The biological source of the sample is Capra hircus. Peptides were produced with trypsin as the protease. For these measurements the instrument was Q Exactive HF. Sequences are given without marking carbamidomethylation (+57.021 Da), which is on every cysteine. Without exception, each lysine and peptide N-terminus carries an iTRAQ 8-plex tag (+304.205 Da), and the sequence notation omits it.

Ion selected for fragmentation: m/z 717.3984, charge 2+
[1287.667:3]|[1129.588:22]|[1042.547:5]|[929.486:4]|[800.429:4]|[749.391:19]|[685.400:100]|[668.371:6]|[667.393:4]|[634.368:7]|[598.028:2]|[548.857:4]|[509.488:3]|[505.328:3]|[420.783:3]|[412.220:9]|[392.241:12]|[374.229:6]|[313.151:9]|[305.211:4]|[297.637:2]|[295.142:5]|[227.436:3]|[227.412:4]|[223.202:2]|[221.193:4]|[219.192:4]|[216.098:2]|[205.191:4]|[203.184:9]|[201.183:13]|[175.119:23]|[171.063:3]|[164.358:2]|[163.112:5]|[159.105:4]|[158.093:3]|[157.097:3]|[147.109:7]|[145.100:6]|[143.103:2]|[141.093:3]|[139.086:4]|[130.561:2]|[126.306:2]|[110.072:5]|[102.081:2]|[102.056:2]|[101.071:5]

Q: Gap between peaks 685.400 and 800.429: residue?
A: Taking the difference yields 115.029, in agreement with aspartate (D), residue mass 115.027.

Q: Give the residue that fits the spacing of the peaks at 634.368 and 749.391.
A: The separation is 115.023, consistent with aspartate (D) at residue mass 115.027.

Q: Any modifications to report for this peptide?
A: None.

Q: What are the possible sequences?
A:
1. SLEDPSQVVR (98%)

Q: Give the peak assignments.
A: imm. Q (101.071) | imm. E (102.056) | y1-NH3 (158.093) | y1 (175.119) | SQ internal (216.098) | PSQ-H2O internal (295.142) | tag ion (305.211) | PSQ internal (313.151) | b1 (392.241) | PSQV internal (412.220) | b2 (505.328) | b3 (634.368) | y6-H2O (667.393) | y6-NH3 (668.371) | y6 (685.400) | b4 (749.391) | y7 (800.429) | y8 (929.486) | y9 (1042.547)

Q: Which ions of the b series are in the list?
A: b1, b2, b3 and b4.

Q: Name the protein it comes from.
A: Importin 4 (IPO4, A0A452E048), residues 402 to 411 (other genes whose proteins hold it: 1).

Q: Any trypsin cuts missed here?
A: Zero missed sites.